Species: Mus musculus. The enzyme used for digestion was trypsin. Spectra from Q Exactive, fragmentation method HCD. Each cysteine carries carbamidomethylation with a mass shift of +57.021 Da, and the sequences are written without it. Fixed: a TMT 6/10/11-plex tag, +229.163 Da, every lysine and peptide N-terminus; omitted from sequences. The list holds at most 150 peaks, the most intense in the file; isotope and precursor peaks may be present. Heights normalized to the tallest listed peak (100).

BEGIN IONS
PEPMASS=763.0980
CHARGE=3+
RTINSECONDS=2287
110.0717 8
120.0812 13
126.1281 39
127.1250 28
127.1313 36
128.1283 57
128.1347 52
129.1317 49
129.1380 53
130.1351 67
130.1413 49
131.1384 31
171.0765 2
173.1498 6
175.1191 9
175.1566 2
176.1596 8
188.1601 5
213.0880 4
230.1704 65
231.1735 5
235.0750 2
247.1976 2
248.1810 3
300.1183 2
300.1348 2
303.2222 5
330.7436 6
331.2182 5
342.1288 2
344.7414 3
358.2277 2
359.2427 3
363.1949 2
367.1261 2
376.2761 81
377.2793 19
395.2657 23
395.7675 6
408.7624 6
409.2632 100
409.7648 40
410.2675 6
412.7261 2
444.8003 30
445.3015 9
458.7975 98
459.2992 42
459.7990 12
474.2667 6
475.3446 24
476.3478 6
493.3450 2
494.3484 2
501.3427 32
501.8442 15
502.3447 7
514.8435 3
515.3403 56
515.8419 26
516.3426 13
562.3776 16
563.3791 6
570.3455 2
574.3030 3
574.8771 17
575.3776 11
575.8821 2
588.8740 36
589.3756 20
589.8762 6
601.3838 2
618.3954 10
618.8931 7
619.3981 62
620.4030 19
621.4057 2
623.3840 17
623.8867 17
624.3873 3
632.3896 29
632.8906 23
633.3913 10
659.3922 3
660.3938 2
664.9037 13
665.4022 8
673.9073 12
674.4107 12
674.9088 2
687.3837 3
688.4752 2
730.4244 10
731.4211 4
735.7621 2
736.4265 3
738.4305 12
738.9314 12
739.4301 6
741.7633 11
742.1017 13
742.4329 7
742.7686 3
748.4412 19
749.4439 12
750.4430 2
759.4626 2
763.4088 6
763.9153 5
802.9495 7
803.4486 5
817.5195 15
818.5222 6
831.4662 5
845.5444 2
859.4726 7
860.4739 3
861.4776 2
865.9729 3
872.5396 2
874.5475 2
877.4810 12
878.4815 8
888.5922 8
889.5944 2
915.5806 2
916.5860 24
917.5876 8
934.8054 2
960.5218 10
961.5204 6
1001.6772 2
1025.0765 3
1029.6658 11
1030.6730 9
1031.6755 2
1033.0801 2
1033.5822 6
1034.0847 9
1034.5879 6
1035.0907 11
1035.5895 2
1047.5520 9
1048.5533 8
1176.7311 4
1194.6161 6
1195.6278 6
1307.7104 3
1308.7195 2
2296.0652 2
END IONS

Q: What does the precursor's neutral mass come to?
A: M = (m/z − 1.00728) × 3 = 2286.272 Da.

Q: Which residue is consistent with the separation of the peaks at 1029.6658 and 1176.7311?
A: The residue matching the gap of 147.0653 is phenylalanine (F), residue mass 147.0684.

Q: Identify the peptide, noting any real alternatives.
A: {"TKEVIFSM(+15.99)EEGSVK": "almost certain"}

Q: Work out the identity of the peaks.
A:
- 409.2632: b3^2
- 458.7975: b4^2
- 376.2761: y1
- 130.1351: reporter ion
- 230.1704: intact tag
- 619.3981: y4
- 128.1283: reporter ion
- 515.3403: b5^2
- 129.1380: reporter ion
- 128.1347: reporter ion
- 130.1413: reporter ion
- 129.1317: reporter ion
- 459.2992: b4^2 13C
- 409.7648: b3^2 13C
- 126.1281: reporter ion
- 127.1313: reporter ion
- 588.8740: b6^2
- 131.1384: reporter ion
- 632.3896: b7^2
- 127.1250: reporter ion
- 515.8419: b5^2 13C
- 475.3446: y2
- 916.5860: b4
- 632.8906: b7^2 13C
- 589.3756: b6^2 13C
- 620.4030: y4 13C
- 377.2793: y1 13C
- 748.4412: y5
- 623.3840: b7-H2O^2
- 623.8867: b7-H2O^2 13C
- 562.3776: y3
- 817.5195: b3
- 120.0812: F immonium
- 516.3426: b5^2 13C2
- 742.1017: prec-CH4SO^3 13C
- 459.7990: b4^2 13C2
- 749.4439: y5 13C
- 877.4810: y6
- 741.7633: prec-CH4SO^3
- 1029.6658: b5
- 960.5218: y7-CH4SO
- 633.3913: b7^2 13C2
- 730.4244: y5-H2O
- 1030.6730: b5 13C
- 1047.5520: y8-CH4SO
- 1048.5533: y8-CH4SO 13C
- 917.5876: b4 13C
- 888.5922: a4
- 878.4815: y6 13C
- 859.4726: y6-H2O
- 742.4329: prec-CH4SO^3 13C2
- 476.3478: y2 13C
- 410.2675: b3^2 13C2
- 589.8762: b6^2 13C2
- 563.3791: y3 13C
- 818.5222: b3 13C
- 1195.6278: y9-CH4SO 13C
- 961.5204: y7-CH4SO 13C
- 1194.6161: y9-CH4SO
- 331.2182: b1
- 303.2222: a1
- 231.1735: intact tag 13C
- 731.4211: y5-H2O 13C
- 1176.7311: b6
- 1307.7104: y10-CH4SO
- 624.3873: b7-H2O^2 13C2
- 742.7686: prec-CH4SO^3 13C3
- 344.7414: b2^2
- 860.4739: y6-H2O 13C
- 235.0750: internal-SM(+15.99)
- 889.5944: a4 13C
- 621.4057: y4 13C2
- 1001.6772: a5
- 1308.7195: y10-CH4SO 13C
- 601.3838: y4-H2O
- 750.4430: y5 13C2
- 688.4752: b2
- 1031.6755: b5 13C2
- 861.4776: y6-H2O 13C2

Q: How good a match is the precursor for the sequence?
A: From the calculated m/z, 763.0989, an error of -1.2 ppm follows.

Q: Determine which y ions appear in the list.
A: y1, y2, y3, y4, y5 and y6.

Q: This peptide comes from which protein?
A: Echinoderm microtubule-associated protein-like 2 (Eml2, Q7TNG5), residues 9 to 22.

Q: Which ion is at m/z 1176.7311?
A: m/z 1176.7311 = b6; the first 6 residues (TKEVIF), charge 1+.